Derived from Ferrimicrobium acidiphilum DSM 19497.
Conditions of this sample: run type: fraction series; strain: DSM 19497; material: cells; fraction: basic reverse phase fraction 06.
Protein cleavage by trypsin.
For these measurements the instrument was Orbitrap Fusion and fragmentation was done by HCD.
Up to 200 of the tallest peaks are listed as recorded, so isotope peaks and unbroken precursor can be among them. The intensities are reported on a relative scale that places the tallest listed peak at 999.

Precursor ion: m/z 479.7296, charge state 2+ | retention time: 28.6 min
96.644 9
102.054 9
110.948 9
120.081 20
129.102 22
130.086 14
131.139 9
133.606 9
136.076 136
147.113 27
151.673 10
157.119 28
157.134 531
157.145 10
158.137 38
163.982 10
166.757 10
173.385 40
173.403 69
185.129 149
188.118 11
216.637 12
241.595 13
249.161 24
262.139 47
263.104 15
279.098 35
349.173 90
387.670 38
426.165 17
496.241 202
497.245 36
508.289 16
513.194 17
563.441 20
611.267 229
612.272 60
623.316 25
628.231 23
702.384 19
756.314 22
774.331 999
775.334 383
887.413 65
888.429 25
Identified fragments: 147.113 is y1; 262.139 is y2; 349.173 is y3; 496.241 is y4; 611.267 is y5; 774.331 is y6; 387.670 is y6++; 887.413 is y7; 185.129 is b2; 129.102 is y1-H2O; 130.086 is y1-NH3; 756.314 is y6-H2O; 157.134 is a2; 263.104 is internal DF; 279.098 is internal YD; 426.165 is internal YDF; 120.081 is imm(F); 136.076 is imm(Y); 158.137 is a2 13C; 497.245 is y4 13C; 612.272 is y5 13C; 775.334 is y6 13C
Likeliest peptide: ALYDFSDK (99%)
Error: +0.3 ppm | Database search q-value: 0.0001 | Protein: Glucose-6-phosphate isomerase (pgi, A0A0D8FXW8) | Precursor neutral mass: 957.445 Da | Order not fixed by the main ion series: none